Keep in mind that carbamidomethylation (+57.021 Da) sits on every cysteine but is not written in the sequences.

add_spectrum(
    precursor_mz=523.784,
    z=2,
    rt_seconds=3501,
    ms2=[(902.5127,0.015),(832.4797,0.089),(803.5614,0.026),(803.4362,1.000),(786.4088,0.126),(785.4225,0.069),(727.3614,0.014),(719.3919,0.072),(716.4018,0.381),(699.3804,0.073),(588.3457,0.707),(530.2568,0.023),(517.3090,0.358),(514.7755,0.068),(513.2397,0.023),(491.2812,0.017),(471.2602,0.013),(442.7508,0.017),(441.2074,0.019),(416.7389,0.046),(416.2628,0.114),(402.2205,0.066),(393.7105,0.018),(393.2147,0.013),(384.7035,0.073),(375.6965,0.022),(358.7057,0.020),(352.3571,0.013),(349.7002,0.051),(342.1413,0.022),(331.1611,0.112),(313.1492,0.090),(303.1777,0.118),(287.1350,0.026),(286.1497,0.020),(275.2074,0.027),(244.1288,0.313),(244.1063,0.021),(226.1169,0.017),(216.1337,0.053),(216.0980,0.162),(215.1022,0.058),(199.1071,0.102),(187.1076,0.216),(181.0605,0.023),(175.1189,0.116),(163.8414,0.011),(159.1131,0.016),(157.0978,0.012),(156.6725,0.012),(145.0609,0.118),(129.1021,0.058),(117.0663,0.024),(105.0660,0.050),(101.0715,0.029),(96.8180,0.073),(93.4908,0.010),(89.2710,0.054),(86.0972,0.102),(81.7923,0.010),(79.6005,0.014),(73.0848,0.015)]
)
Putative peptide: SGVSQATLQR (0.99)
Monoisotopic mass: 1045.5516 Da
Intensity explained: 84%
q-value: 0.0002
Peak annotations: 86.10 Imm-L/I, 101.07 Imm-Q, 117.07 a2+, 129.10 int. GV-CO, 145.06 b2+, 157.10 int. GV, 159.11 int. VS-CO, 175.12 y1+, 187.11 int. VS, 216.10 int. SQ, 216.13 a3+, 226.12 b3-H2O+, 244.13 b3+, 286.15 y2-NH3+, 287.14 int. SQA, 303.18 y2+, 313.15 b4-H2O+, 331.16 b4+, 349.70 y6-H2O++, 358.71 y6++, 393.21 y7-H2O++, 393.71 y7-NH3++, 402.22 y7++, 416.26 y3+, 441.21 b5-H2O+, 442.75 y8-H2O++, 471.26 y9-H2O++, 514.78 precursor-H2O++, 517.31 y4+, 530.26 b6+, 588.35 y5+, 699.38 y6-NH3+, 716.40 y6+, 727.36 b8-NH3+, 785.42 y7-H2O+, 786.41 y7-NH3+, 803.44 y7+, 902.51 y8+

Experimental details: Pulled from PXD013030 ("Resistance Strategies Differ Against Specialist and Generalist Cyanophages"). Recorded for this sample: organism: Synechococcus; treatment: uninfected. Cleavage enzyme: trypsin. The instrument was Q Exactive, and the fragmentation method was HCD.